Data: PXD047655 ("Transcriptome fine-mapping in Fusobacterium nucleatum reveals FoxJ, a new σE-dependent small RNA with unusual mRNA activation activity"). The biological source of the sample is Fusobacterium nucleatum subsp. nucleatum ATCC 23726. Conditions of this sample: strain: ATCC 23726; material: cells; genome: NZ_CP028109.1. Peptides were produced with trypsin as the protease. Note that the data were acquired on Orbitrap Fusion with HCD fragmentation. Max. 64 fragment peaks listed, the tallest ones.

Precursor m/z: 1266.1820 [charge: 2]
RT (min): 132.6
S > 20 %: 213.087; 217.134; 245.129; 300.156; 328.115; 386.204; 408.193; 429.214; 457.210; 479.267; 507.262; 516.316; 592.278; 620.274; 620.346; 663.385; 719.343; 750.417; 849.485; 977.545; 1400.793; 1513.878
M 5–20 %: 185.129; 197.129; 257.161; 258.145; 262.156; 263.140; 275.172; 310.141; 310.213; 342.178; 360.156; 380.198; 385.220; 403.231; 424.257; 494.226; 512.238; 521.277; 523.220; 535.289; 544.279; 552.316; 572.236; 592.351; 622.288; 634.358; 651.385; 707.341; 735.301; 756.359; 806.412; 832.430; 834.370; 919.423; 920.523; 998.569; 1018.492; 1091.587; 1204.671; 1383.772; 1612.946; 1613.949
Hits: {"LADPDPFYVLPVLNGAVSFLQQK": "secure, 99%"}
Precursor mass error: +0.9 ppm; Explained intensity: 70%; Bond coverage: 17 of 22; From protein: Membrane protein insertase YidC (yidC, Q8RHA4); Protein positions: 128-150; Order not shown by the fragments: L1-A2, P4-D5, P6-F7, P11-V12, Q22-K23
Ions assigned: b2 at 185.129 | y2-H2O at 257.161 | y2-NH3 at 258.145 | y2 at 275.172 | b3 at 300.156 | internal PDP at 310.141 | internal VLP at 310.213 | internal DPD at 328.115 | internal NGAV at 342.178 | internal DPF at 360.156 | y3-H2O at 385.220 | y3-NH3 at 386.204 | y3 at 403.231 | internal PFY at 408.193 | internal PVLN at 424.257 | internal PDPF at 457.210 | b5-H2O at 494.226 | internal PFYV at 507.262 | b5 at 512.238 | y4 at 516.316 | internal DPFY at 523.220 | internal PVLNGA at 552.316 | internal PDPFY at 620.274 | internal PFYVL at 620.346 | y5 at 663.385 | internal PDPFYV at 719.343 | y6 at 750.417 | b7 at 756.359 | y7 at 849.485 | b8 at 919.423 | y8 at 920.523 | y9 at 977.545 | b9 at 1018.492 | y10 at 1091.587 | y11 at 1204.671 | y13-NH3 at 1383.772 | y13 at 1400.793 | y14 at 1513.878 | y15 at 1612.946 | y15 isotope at 1613.949